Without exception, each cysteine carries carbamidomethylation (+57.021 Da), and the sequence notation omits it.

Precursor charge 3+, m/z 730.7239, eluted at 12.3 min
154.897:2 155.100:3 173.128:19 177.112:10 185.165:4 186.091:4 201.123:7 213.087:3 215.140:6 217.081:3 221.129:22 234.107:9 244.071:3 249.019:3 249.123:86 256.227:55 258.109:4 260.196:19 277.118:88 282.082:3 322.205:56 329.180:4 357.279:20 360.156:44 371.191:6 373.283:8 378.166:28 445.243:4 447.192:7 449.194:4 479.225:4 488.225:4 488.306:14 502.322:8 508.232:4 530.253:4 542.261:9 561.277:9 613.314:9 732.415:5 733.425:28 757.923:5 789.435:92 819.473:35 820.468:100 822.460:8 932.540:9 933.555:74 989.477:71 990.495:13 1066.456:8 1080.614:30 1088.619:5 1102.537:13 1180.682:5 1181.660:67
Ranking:
1. LPSSIDFNDLVSIGTEELIK (probable, 90%)
Elemental formula: C98H160N22O34
Share of listed intensity explained: 15%
Neutral mass: 2189.150 Da
Order not shown by the fragments: L1-P2, S3-D6, F7-L10, V11-I13, T15-E16, I19-K20
Fragment assignments: 260.196 [y(2)]; 373.283 [y(3)]; 502.322 [y(4)]; 613.314 [b(6)]; 732.415 [y(6)]; 789.435 [y(7)]; 990.495 [y(18)++]; 1088.619 [y(10)]; 1102.537 [b(10)]

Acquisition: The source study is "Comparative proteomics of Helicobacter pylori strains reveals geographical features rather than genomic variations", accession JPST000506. The sample: organism: Helicobacter pylori. Digestion enzyme: trypsin.